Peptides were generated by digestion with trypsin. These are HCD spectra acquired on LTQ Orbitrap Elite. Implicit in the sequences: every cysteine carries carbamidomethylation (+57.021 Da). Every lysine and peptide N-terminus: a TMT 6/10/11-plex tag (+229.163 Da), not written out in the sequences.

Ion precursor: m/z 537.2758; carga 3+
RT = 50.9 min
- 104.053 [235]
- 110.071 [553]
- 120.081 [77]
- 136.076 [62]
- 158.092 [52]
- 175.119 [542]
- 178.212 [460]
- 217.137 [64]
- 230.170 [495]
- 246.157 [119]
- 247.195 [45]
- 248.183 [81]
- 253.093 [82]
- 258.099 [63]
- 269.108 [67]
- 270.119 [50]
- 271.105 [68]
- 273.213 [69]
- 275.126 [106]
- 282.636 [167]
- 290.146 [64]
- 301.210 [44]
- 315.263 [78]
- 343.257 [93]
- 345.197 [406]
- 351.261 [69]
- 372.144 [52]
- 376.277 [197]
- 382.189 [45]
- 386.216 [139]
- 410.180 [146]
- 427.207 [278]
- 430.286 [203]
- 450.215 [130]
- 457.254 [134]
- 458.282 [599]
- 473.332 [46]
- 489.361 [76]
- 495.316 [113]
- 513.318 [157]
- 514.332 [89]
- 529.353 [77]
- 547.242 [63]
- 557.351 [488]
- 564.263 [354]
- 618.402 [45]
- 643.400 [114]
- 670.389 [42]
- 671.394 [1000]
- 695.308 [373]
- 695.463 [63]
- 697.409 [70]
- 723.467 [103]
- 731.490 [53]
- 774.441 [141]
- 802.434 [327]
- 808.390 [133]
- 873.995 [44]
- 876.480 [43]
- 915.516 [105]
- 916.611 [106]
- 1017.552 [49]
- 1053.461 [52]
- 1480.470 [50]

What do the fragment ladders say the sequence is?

Precursor m/z 537.2758 at 3+ works out to 1608.806 Da neutral mass.

The y-ion series, read from the C-terminus, with a start of 19.018 (water plus a proton):
y1 175.119: +156.101 = R
y2 290.146: +115.027 = D
y3 427.207: +137.061 = H
y4 564.263: +137.056 = H
y5 695.308: +131.045 = M
y6 808.390: +113.082 = L/I
From the final y ion to the whole peptide (MH+): 801.42 = an unread stretch

b series | from N-terminus | start H+ (1.007):
b1 345.197: +344.190 = D with the terminal +229.16
b2 458.282: +113.085 = L/I
b3 557.351: +99.069 = V
b4 671.394: +114.043 = N
b5 802.434: +131.040 = M
b6 915.516: +113.082 = L/I

The matched peptide is DIVNMLMHHDR, calculated mass 1608.807 Da. The masses do not tell L from I, so that choice is not read from the ladders.

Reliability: 0.99
Labelled peaks:
ion	m/z
imm(M)	104.053
imm(H)	110.071
y1-NH3	158.092
y1	175.119
cleaved tag	230.170
internal HD	253.093
internal MH	269.108
internal HH	275.126
y4++	282.636
y2	290.146
b1	345.197
internal LMH	382.189
y3-NH3	410.180
y3	427.207
a2	430.286
b2	458.282
a3	529.353
y4-NH3	547.242
b3	557.351
y4	564.263
a4	643.400
b4	671.394
y5	695.308
a5	774.441
b5	802.434
y6	808.390
b6	915.516